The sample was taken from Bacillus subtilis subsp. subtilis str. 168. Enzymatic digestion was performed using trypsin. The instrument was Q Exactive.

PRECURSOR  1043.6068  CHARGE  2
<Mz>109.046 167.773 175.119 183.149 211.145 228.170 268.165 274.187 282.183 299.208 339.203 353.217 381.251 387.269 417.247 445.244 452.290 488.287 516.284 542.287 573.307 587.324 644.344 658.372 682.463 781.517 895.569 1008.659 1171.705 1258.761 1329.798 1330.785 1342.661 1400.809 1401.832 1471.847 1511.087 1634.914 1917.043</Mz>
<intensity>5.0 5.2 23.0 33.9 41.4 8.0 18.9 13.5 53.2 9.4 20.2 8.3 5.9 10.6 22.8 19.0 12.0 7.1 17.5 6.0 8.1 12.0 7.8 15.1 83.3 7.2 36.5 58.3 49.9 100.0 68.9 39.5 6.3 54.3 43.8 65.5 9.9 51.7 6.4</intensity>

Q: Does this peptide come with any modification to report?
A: No, none to report.

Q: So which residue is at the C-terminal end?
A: R, that is, arginine.

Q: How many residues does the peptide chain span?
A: It contains 20 residues.

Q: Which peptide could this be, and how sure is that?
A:
  GIPLAYAAASYLNVPVVIVR 0.99

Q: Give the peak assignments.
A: 175.119: y1, 274.187: y2, 387.269: y3, 682.463: y6, 781.517: y7, 895.569: y8, 1008.659: y9, 1171.705: y10, 1258.761: y11, 1329.798: y12, 1400.809: y13, 1471.847: y14, 1634.914: y15, 268.165: b3, 381.251: b4, 452.290: b5, 183.149: IP-CO internal, 211.145: IP internal, 282.183: PLA internal, 445.244: PLAY internal, 516.284: PLAYA internal

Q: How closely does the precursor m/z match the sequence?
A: theoretical_mz=1043.6066; error=+0.2 ppm.